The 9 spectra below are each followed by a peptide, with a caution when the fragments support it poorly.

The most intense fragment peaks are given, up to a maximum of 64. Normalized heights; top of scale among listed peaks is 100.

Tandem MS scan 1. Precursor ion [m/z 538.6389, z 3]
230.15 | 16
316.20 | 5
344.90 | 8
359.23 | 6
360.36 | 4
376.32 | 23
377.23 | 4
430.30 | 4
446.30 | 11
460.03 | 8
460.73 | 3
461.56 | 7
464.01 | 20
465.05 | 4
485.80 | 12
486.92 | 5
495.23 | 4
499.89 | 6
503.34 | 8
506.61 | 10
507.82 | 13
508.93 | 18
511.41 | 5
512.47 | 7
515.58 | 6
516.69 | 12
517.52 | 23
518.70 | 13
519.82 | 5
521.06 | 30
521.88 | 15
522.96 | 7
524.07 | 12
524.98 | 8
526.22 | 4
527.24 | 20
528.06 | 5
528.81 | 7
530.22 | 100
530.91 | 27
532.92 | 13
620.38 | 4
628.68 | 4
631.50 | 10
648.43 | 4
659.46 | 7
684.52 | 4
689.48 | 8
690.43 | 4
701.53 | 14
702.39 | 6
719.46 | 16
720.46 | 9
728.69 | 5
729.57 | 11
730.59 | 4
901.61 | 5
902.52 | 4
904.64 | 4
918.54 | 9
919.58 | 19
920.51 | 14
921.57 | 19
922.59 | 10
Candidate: no reliable match

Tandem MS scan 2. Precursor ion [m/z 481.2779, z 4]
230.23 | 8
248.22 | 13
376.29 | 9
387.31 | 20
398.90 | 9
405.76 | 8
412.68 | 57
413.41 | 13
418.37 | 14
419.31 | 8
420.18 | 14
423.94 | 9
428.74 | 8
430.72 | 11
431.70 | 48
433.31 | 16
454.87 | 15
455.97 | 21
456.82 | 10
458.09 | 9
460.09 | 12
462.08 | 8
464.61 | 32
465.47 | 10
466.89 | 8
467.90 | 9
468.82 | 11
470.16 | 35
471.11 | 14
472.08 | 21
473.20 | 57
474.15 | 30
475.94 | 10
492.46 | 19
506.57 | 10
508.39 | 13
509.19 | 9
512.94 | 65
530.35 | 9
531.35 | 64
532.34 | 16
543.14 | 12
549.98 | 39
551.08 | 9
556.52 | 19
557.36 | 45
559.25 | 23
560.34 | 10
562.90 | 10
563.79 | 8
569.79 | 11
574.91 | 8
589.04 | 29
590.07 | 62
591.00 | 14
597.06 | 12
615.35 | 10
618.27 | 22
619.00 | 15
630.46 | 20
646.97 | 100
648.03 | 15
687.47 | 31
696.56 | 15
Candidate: none found

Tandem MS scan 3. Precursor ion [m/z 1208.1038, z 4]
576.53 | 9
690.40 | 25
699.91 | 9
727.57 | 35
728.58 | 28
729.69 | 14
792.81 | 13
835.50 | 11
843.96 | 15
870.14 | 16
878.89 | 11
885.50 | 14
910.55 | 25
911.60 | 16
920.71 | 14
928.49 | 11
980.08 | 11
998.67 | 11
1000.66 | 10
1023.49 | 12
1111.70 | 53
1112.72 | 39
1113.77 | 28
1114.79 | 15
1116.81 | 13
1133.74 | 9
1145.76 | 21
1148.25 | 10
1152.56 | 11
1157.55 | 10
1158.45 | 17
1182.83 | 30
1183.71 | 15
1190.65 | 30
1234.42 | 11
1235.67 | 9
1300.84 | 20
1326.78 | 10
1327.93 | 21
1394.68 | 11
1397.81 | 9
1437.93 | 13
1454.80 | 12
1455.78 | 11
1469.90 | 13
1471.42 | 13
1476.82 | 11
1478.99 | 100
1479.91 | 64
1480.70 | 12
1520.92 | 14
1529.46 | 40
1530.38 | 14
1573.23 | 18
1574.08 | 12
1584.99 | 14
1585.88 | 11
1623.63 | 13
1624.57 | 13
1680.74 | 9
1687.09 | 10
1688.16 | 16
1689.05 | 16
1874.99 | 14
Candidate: no peptide assigned

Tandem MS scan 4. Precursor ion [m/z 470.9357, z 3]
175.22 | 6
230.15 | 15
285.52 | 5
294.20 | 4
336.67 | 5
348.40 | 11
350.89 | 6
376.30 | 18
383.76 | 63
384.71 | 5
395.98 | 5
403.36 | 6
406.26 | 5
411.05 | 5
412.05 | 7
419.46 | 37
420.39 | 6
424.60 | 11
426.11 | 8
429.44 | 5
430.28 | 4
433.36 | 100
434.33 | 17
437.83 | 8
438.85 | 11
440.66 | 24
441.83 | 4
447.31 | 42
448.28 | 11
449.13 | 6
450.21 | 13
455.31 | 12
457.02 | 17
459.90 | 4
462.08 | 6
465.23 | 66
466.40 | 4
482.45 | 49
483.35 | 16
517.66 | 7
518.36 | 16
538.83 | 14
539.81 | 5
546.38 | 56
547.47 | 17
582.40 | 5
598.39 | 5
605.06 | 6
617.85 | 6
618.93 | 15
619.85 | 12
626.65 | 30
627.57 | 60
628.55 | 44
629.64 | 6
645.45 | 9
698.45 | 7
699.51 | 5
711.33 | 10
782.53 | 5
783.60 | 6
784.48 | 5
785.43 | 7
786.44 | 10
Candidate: [TMT6plex]-K[TMT6plex]INDFC[Carbamidomethyl]R
How sure: low, 45%
Annotated peaks: 175.22 y1 | 482.45 y3 | 483.35 y3 M+1 | 538.83 b5++ | 618.93 b6++ | 711.33 y5 | 786.44 a3

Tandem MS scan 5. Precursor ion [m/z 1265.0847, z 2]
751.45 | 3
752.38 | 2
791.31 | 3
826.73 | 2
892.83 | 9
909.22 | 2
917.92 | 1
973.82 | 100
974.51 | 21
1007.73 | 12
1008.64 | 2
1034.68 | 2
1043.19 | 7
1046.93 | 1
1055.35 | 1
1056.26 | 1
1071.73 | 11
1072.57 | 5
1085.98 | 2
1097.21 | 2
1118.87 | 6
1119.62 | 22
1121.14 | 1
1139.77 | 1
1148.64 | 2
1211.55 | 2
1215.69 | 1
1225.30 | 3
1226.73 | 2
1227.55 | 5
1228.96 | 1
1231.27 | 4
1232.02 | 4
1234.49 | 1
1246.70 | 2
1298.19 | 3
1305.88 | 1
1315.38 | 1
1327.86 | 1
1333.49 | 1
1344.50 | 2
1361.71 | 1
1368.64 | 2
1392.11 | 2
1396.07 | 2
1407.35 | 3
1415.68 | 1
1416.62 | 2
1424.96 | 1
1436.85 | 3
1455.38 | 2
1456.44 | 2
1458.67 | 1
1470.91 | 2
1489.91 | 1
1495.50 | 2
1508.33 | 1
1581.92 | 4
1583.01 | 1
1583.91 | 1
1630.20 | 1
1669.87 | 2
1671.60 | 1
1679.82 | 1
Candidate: unknown

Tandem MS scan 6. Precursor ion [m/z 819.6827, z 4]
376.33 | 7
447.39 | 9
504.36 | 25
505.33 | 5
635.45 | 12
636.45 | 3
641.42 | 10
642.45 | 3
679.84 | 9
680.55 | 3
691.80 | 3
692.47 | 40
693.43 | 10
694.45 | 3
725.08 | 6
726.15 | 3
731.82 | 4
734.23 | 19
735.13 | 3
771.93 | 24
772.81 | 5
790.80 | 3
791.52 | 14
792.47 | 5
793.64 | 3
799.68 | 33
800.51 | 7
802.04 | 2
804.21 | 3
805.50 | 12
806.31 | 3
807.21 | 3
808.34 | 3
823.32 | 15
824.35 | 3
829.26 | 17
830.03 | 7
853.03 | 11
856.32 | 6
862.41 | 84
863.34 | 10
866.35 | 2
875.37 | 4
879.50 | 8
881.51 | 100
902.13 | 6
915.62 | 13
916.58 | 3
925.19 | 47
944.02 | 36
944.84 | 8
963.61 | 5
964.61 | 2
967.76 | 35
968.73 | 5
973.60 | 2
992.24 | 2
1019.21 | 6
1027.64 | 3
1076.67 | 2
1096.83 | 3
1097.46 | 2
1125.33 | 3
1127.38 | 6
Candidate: unassigned

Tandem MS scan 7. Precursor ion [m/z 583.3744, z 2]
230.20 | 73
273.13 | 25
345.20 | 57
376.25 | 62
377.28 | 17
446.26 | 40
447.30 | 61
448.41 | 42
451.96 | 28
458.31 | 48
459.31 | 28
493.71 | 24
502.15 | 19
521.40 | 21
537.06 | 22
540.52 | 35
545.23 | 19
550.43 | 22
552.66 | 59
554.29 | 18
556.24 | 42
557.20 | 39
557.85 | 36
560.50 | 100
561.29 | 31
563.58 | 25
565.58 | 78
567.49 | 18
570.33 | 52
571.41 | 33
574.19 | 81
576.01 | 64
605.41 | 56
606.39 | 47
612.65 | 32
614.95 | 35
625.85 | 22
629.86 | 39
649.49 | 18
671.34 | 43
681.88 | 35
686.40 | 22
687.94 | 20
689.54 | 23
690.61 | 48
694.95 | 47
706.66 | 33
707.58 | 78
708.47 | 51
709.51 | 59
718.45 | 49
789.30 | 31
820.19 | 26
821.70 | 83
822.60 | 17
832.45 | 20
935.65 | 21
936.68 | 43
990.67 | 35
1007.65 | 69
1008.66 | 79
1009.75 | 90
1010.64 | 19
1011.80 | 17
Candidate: no confident match

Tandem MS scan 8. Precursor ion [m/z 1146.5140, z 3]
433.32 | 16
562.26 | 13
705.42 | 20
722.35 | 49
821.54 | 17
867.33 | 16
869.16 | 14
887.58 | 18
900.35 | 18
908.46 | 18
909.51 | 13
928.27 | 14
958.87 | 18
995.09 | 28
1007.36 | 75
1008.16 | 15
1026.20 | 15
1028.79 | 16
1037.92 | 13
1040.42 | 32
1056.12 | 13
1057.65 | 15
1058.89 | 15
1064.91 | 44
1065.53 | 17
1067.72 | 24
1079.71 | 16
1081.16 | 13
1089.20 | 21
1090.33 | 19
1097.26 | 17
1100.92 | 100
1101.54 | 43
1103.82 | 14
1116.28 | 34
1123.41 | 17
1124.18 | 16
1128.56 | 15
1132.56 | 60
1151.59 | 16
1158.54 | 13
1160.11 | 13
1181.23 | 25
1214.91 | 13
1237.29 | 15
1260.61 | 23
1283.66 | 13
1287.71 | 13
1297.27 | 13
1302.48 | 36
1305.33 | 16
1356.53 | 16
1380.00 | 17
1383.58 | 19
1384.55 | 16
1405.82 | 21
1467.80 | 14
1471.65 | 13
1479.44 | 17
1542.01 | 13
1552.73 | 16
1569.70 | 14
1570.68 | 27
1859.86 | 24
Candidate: unassigned

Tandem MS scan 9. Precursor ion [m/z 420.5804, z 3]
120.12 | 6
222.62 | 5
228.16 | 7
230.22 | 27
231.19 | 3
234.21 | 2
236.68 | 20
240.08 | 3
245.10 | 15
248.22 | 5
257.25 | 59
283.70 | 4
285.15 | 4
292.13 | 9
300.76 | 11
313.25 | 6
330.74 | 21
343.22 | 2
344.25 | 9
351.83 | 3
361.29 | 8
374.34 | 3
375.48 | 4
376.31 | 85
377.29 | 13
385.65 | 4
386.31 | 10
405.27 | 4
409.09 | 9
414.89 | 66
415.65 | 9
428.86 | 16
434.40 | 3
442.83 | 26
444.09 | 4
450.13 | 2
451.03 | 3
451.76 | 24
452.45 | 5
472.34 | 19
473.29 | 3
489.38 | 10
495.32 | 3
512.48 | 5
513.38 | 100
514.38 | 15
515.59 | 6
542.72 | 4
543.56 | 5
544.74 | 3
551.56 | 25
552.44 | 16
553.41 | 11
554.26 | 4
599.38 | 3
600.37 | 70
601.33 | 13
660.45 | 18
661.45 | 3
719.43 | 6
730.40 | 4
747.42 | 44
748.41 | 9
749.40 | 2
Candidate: no confident match

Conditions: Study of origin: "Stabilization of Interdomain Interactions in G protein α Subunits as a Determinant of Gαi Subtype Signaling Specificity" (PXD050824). Biological source: Homo sapiens. Proximity-labeling proteomics compared the interaction partners of the closely related G protein subunits Gαi1 and Gαi2 to explain why Gαi1 engages targets such as PDZ-RhoGEF more strongly. Labeled proteins were digested on bead, multiplexed with TMT 11-plex and fractionated, so each run mixes all conditions. Enzymatic digestion was performed using trypsin. Setup: Orbitrap Fusion, CID. MS2 resolution: low (0.5 m/z tolerance).